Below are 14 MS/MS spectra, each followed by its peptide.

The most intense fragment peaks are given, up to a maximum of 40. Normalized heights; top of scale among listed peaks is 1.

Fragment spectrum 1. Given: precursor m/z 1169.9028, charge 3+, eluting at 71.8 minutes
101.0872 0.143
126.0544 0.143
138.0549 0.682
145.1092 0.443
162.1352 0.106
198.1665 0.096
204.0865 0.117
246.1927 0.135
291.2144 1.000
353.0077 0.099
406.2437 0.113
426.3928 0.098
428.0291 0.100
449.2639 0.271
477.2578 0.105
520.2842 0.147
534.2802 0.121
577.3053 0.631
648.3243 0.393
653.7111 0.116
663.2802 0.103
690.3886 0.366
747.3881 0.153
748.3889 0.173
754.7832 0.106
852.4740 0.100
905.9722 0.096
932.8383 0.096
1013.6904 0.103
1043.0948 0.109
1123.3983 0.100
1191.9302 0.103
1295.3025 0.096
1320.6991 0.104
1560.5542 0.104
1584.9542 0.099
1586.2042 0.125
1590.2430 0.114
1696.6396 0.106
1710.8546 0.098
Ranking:
1. (+144.10)-QGFGNVATNTDGK(+144.10)NYC(+57.02)GLPGEYWLGNDK(+144.10) 90%
Assignments: 291.21 y(1) | 577.31 y(4) | 145.11 whole tag | 648.32 b(5) | 690.39 y(5) | 449.26 a(3) | 747.39 b(6) | 520.28 y(3) | 534.28 b(4) | 406.24 y(2) | 477.26 b(3)

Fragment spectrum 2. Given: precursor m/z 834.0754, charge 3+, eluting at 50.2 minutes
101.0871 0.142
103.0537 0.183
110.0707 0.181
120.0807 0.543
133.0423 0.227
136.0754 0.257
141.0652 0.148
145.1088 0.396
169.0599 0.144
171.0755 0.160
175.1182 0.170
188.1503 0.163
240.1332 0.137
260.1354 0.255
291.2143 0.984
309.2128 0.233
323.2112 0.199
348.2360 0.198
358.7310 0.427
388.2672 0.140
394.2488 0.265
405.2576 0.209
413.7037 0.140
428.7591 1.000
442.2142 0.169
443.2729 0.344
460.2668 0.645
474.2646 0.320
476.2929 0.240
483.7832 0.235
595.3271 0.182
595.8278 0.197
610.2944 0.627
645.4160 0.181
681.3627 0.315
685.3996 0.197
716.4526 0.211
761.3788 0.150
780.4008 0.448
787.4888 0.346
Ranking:
1. (+144.10)-DK(+144.10)LAAC(+57.02)LEGNC(+57.02)AEGLGTNYR 90%
Assignments: 610.29 y(5) | 780.40 y(7) | 358.73 b(4)^2+ | 145.11 whole tag | 787.49 b(5) | 474.26 b(6)^2+ | 394.25 b(5)^2+ | 136.08 Y immonium | 260.14 b(1) | 133.04 C(cam) immonium | 716.45 b(4) | 323.21 b(3)^2+ | 595.83 b(8)^2+ isotope | 595.33 b(8)^2+ | 645.42 b(3) | 175.12 y(1)

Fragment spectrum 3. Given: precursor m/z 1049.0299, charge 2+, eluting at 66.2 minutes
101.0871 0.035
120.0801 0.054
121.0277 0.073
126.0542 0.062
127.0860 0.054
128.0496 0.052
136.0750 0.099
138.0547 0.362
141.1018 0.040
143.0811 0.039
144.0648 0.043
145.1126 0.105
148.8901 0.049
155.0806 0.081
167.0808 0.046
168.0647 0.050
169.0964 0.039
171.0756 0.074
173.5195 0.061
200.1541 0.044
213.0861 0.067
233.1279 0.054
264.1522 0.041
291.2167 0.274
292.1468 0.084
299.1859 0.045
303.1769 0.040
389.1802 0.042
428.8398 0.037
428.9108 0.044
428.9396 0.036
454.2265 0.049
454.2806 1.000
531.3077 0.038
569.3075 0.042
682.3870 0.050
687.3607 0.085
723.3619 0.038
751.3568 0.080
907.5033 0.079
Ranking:
1. (+144.10)-M(+15.99)APYQGPDAVPGALDYK(+144.10) 90%
Assignments: 454.28 y(2) | 291.22 y(1) | 136.08 Y immonium | 687.36 b(5)-CH4SO | 292.15 b(1) | 155.08 internal GP | 751.36 b(5) | 907.50 y(7) | 213.09 internal PD | 127.09 internal GP-CO | 682.39 y(4) | 299.19 b(2)-CH4SO | 569.31 y(3) | 264.15 a(1) | 141.10 internal AP-CO | 169.10 internal AP | 723.36 a(5)

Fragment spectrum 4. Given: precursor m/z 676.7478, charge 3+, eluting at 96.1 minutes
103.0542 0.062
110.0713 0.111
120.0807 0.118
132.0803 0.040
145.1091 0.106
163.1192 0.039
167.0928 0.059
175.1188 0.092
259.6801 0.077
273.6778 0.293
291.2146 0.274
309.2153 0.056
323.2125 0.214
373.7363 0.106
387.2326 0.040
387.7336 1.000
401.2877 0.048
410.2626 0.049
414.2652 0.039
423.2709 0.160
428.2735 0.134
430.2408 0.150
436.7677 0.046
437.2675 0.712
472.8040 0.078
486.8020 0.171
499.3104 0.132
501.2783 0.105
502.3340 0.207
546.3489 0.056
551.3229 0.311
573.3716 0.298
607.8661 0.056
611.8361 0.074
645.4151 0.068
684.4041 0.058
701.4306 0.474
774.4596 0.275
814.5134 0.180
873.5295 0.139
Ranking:
1. (+144.10)-K(+144.10)EVEVVEIIQATIIR 99%
Assignments: 387.73 b(4)^2+ | 437.27 b(5)^2+ | 701.43 y(6) | 551.32 b(7)^2+ | 573.37 y(5) | 273.68 b(2)^2+ | 774.46 b(4) | 323.21 b(3)^2+ | 502.33 y(4) | 814.51 y(7) | 486.80 b(6)^2+ | 873.53 b(5) | 145.11 whole tag | 175.12 y(1) | 645.42 b(3) | 684.40 y(6)-NH3 | 546.35 b(2) | 607.87 b(8)^2+ | 401.29 y(3)

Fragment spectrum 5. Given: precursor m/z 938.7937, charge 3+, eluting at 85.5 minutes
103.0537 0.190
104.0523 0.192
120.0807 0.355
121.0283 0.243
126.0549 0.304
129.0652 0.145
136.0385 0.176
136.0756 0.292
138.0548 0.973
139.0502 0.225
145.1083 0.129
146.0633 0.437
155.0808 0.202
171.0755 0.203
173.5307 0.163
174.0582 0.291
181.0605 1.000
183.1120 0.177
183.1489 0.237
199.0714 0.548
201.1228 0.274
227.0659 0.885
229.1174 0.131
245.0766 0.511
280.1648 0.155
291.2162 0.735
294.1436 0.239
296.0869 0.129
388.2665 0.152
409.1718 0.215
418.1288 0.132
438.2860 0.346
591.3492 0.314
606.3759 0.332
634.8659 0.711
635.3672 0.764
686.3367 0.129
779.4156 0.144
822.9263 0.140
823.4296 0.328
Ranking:
1. (+42.01)-MEDLDQSPLVSSSDSPPRPQPAFK(+144.10) 90%
Assignments: 635.37 y(10)^2+ isotope | 291.22 y(1) | 634.87 y(10)^2+ | 146.06 a(1) | 120.08 F immonium | 438.29 y(2) | 606.38 y(4) | 591.35 y(9)^2+ | 174.06 b(1) | 104.05 M immonium | 779.42 y(13)^2+ | 822.93 y(14)^2+ | 418.13 b(3) | 145.11 whole tag

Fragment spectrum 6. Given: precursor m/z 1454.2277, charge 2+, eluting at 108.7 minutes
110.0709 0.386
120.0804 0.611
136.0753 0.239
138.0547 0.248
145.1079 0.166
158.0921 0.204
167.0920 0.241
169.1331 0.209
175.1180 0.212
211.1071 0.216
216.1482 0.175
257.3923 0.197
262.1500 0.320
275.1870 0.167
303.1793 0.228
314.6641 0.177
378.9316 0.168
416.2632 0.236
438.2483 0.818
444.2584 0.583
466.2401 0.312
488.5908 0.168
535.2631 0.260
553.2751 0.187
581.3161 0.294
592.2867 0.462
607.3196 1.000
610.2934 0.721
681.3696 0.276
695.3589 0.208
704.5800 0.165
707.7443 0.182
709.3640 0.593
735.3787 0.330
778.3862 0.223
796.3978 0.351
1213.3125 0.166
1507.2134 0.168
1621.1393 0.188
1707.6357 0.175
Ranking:
1. (+144.10)-ASYSGVSLFSNPVQYWEIQPSTFR 90%
Assignments: 607.32 y(5) | 438.25 a(3) | 610.29 b(5) | 120.08 F immonium | 709.36 b(6) | 592.29 b(5)-H2O | 796.40 b(7) | 735.38 y(6) | 466.24 b(3) | 681.37 a(6) | 535.26 b(4)-H2O | 136.08 Y immonium | 303.18 b(2) | 778.39 b(7)-H2O | 175.12 y(1) | 158.09 y(1)-NH3 | 553.28 b(4) | 216.15 b(1) | 275.19 a(2) | 145.11 whole tag

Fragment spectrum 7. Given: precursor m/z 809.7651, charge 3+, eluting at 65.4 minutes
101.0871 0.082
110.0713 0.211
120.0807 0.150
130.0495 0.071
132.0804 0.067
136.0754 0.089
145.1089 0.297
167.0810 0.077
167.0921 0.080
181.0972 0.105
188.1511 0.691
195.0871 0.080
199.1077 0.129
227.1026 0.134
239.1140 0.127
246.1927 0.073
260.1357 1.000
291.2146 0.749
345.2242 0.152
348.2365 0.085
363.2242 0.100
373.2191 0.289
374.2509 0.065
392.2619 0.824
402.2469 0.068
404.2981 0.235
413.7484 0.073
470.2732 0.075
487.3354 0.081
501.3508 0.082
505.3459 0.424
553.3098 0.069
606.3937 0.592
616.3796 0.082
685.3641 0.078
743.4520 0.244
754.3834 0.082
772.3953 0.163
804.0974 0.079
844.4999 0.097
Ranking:
1. (+144.10)-DIPTNSPELEETLTHTITK(+144.10) 99%
Assignments: 260.14 b(1) | 392.26 y(2) | 291.21 y(1) | 606.39 y(4) | 505.35 y(3) | 145.11 whole tag | 373.22 b(2) | 743.45 y(5) | 110.07 H immonium | 772.40 b(6) | 345.22 a(2) | 227.10 internal PE | 199.11 internal PT | 239.11 internal TH | 181.10 internal PT-H2O | 363.22 y(5)-H2O^2+ | 844.50 y(6) | 754.38 b(6)-H2O | 487.34 y(3)-H2O | 804.10 p-NH3^3+ | 685.36 b(5) | 470.27 b(3) | 413.75 y(6)-H2O^2+ | 553.31 b(4)-H2O | 374.25 y(2)-H2O

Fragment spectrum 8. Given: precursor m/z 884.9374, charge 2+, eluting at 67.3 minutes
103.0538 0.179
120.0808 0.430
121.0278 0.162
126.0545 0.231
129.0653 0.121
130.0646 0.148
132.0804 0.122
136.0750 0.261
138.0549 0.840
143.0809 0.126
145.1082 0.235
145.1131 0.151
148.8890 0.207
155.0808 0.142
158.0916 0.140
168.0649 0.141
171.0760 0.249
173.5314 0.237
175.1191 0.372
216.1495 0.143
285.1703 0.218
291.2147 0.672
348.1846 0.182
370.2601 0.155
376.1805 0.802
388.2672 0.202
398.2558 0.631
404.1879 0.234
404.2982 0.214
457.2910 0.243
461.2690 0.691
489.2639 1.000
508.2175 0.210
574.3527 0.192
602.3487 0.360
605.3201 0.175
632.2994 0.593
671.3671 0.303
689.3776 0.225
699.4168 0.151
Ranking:
1. (+144.10)-AC(+57.02)LISLGYDVENDR 99%
Assignments: 489.26 b(3) | 376.18 b(2) | 461.27 a(3) | 632.30 y(5) | 175.12 y(1) | 602.35 b(4) | 671.37 b(5)-H2O | 136.08 Y immonium | 145.11 whole tag | 404.19 y(3) | 689.38 b(5) | 574.35 a(4) | 348.18 a(2) | 216.15 b(1) | 158.09 y(1)-NH3

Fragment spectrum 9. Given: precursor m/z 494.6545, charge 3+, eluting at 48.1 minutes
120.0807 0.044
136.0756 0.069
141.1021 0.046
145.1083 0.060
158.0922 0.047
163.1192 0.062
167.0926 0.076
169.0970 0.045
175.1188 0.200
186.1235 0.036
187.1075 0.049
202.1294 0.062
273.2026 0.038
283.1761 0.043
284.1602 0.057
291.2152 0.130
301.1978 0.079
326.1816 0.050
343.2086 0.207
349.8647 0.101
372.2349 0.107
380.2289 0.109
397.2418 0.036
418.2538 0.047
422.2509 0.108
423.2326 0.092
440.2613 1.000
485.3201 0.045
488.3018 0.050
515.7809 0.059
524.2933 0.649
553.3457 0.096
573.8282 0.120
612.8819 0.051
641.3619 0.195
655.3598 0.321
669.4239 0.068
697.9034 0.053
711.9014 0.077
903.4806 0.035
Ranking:
1. (+144.10)-LSIYNALK(+144.10)K(+144.10) 90%
Assignments: 291.22 y(1) | 136.08 Y immonium | 145.11 whole tag | 612.88 y(8)^2+ | 273.20 y(1)-H2O

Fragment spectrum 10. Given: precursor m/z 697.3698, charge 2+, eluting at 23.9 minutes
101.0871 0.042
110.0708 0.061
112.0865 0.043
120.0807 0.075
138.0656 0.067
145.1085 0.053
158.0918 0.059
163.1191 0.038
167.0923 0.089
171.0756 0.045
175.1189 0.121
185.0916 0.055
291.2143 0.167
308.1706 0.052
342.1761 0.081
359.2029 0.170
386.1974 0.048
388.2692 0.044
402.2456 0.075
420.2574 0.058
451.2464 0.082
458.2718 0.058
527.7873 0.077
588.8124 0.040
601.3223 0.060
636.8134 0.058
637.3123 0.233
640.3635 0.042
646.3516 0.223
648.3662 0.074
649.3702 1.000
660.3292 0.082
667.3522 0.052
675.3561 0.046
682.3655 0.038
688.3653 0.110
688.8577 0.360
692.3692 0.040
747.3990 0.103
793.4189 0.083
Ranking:
1. (+144.10)-RGNETSFVPSR 99%
Assignments: 688.86 p-NH3^2+ | 359.20 y(3) | 175.12 y(1) | 688.37 p-H2O^2+ | 793.42 y(7) | 342.18 y(3)-NH3 | 120.08 F immonium | 601.32 b(4) | 158.09 y(1)-NH3 | 458.27 y(4) | 145.11 whole tag | 386.20 b(6)-H2O^2+ | 112.09 R-NH3 immonium | 692.37 y(6)

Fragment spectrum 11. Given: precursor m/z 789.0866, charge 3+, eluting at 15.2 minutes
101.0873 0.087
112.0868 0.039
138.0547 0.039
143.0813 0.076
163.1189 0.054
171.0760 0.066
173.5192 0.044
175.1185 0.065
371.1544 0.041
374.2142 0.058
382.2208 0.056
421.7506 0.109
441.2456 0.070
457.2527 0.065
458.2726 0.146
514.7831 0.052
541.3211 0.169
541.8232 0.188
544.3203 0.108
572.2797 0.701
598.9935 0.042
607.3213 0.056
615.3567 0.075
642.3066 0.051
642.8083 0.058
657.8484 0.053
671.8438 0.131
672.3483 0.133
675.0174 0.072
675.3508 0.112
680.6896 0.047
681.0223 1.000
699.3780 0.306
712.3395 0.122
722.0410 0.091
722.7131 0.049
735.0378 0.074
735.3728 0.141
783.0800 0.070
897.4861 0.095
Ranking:
1. (+144.10)-GPTGDPGK(+144.10)NGDK(+144.10)GHAGLAGAR 90%
Assignments: 572.28 b(5) | 541.82 y(10)^2+ isotope | 541.32 y(10)^2+ | 544.32 y(6) | 615.36 y(7) | 457.25 b(4) | 175.12 y(1) | 374.21 y(4) | 382.22 b(3)-H2O | 371.15 internal PTGD | 112.09 R-NH3 immonium

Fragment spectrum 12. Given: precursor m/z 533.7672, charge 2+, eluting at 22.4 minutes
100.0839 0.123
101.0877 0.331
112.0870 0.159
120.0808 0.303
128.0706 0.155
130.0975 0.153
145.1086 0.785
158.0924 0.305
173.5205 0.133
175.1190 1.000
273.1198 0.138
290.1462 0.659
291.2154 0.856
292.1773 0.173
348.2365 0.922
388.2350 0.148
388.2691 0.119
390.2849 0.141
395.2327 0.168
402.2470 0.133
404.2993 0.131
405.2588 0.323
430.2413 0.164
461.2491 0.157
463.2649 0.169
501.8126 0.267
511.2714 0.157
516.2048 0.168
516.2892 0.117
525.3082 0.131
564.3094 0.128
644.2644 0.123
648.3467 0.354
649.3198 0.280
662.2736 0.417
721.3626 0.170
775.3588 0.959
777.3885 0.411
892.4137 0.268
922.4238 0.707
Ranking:
1. (+144.10)-FLENEDR 98%
Assignments: 175.12 y(1) | 775.36 y(6) | 145.11 whole tag | 290.15 y(2) | 662.27 y(5) | 777.39 b(5) | 648.35 b(4) | 405.26 b(2) | 158.09 y(1)-NH3 | 120.08 F immonium | 892.41 b(6) | 292.18 b(1) | 516.20 y(4)-NH3 | 112.09 R-NH3 immonium | 273.12 y(2)-NH3 | 644.26 y(5)-H2O | 516.29 b(3)-H2O

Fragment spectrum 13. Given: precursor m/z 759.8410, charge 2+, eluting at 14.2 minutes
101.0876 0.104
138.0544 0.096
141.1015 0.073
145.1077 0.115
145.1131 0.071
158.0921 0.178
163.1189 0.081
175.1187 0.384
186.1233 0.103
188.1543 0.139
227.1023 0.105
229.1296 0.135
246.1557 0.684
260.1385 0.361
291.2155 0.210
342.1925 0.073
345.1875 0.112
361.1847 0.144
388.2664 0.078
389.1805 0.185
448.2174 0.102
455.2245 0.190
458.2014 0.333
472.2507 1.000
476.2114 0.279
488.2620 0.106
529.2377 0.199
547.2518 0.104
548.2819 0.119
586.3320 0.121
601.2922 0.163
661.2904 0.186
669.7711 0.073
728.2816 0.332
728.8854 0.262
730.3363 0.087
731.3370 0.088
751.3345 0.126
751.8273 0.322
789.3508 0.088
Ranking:
1. (+144.10)-DESANQEEPEAR 99%
Assignments: 472.25 y(4) | 246.16 y(2) | 175.12 y(1) | 260.14 b(1) | 458.20 b(3)-H2O | 476.21 b(3) | 529.24 b(4)-H2O | 455.22 y(4)-NH3 | 661.29 b(5) | 389.18 b(2) | 158.09 y(1)-NH3 | 601.29 y(5) | 361.18 a(2) | 229.13 y(2)-NH3 | 751.33 p-NH3^2+ | 145.11 whole tag | 227.10 internal EP | 547.25 b(4) | 448.22 a(3) | 789.35 b(6) | 730.34 y(6)

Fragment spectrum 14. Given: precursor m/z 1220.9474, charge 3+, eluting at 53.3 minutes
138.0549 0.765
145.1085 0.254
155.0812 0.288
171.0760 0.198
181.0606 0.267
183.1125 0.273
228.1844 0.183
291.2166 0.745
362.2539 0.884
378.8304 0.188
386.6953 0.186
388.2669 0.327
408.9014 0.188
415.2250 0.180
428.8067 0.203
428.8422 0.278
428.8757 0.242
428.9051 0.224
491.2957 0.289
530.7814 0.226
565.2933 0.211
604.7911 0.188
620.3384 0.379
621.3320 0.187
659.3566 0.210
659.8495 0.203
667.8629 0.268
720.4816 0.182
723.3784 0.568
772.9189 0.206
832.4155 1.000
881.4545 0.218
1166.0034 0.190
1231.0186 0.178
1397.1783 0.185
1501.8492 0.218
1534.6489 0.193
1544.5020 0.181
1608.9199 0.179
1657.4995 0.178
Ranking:
1. (+144.10)-QK(+144.10)QEEESLGQVTDQVEVNAQNSVPDEEAK(+144.10) 90%
Assignments: 832.42 y(6) | 362.25 y(2) | 291.22 y(1) | 723.38 b(10)^2+ | 620.34 y(4) | 491.30 y(3) | 145.11 whole tag | 530.78 b(6)^2+ | 565.29 b(7)-H2O^2+ | 659.36 b(9)^2+ | 772.92 b(11)^2+

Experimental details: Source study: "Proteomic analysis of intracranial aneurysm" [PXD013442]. Sample source (organism): Homo sapiens. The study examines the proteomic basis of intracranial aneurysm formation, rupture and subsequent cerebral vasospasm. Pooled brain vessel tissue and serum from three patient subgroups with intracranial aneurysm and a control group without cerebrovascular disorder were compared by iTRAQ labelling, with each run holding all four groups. Sample conditions: material: brain vessel tissue; groups in itraq mix: control and three intracranial aneurysm subgroups (pooled). Protein cleavage by trypsin. Setup: LTQ Orbitrap, HCD.